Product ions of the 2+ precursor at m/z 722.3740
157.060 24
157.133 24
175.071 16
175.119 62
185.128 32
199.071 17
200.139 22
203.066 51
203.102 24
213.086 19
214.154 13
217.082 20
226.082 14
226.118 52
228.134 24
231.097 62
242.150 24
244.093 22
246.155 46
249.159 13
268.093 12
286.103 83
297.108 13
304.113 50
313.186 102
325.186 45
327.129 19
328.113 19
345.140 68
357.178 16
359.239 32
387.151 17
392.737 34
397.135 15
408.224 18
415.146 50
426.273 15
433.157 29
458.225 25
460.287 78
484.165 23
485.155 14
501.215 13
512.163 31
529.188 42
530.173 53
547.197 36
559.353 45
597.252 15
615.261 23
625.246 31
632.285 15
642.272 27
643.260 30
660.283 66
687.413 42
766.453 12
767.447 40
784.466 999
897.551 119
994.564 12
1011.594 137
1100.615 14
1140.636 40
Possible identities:
  SDTENLPQVTIAR, 0.99
Modified residues: none; Calculated mass: 1442.7365 Da; Taxon: Ruegeria pomeroyi; Observed mass: 1442.733 Da
Labelled peaks: 175.119 y1, 246.155 y2, 359.239 y3, 460.287 y4, 559.353 y5, 687.413 y6, 784.466 y7, 392.737 y7^2, 897.551 y8, 1011.594 y9, 1140.636 y10, 203.066 b2, 304.113 b3, 433.157 b4, 547.197 b5, 660.283 b6, 766.453 y7-H2O, 767.447 y7-NH3, 994.564 y9-NH3, 286.103 b3-H2O, 415.146 b4-H2O, 529.188 b5-H2O, 530.173 b5-NH3, 642.272 b6-H2O, 643.260 b6-NH3, 175.071 a2, 632.285 a6, 157.133 internal-IA-CO, 185.128 internal-IA, 199.071 internal-DT-H2O, 200.139 internal-NL-CO, 203.102 internal-TE-CO, 213.086 internal-TE-H2O, 217.082 internal-DT, 226.082 internal-EN-H2O, 226.118 internal-PQ, 228.134 internal-NL, 231.097 internal-TE, 244.093 internal-EN, 325.186 internal-NLP, 327.129 internal-TEN-H2O, 345.140 internal-TEN, 357.178 internal-ENL, 458.225 internal-TENL

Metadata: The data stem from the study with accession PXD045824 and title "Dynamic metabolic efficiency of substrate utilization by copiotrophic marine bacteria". Organisms in this study: Alteromonas macleodii and Ruegeria pomeroyi DSS-3. Sample conditions: strain: DSS-3; material: cells; medium: acetate. The peptides come from proteins digested with trypsin. Spectra from Orbitrap Fusion.